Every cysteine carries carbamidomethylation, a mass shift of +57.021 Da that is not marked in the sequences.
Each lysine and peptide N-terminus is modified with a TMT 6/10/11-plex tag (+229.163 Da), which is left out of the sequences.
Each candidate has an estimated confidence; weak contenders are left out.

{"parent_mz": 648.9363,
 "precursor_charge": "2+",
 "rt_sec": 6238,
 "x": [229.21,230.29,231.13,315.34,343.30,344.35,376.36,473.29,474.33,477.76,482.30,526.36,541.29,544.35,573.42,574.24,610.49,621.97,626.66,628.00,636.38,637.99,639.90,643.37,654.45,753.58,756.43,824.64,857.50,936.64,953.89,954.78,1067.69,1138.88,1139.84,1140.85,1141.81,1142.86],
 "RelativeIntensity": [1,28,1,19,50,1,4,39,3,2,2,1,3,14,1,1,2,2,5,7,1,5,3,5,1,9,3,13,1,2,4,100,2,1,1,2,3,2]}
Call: IPTIVAPK, probability 99%
Modifications: only the fixed ones
Error: -0.2 ppm
Matched intensity: 78%
Protein: Glucosamine-6-phosphate deaminase 1 (PAPYR_3177, A0ABQ8USP2)
Protein's organism: Paratrimastix pyriformis
Measured neutral mass: 1295.858 Da
Peak identities: 376.36 -> y_1, 473.29 -> y_2, 544.35 -> y_3, 643.37 -> y_4, 756.43 -> y_5, 954.78 -> y_7, 477.76 -> y_7^2, 343.30 -> b_1, 541.29 -> b_3, 654.45 -> b_4, 753.58 -> b_5, 824.64 -> b_6, 315.34 -> a_1, 639.90 -> prec-H2O^2, 474.33 -> y_2 13C

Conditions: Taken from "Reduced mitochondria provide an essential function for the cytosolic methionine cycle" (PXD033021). Biological source: Paratrimastix pyriformis. Conditions of this sample: material: cells; tmt channels: differential centrifugation subcellular fractions (LOPIT). Enzyme: trypsin. The instrument was Orbitrap Fusion, and the fragmentation method was CID. MS2 resolution: low (0.5 m/z tolerance).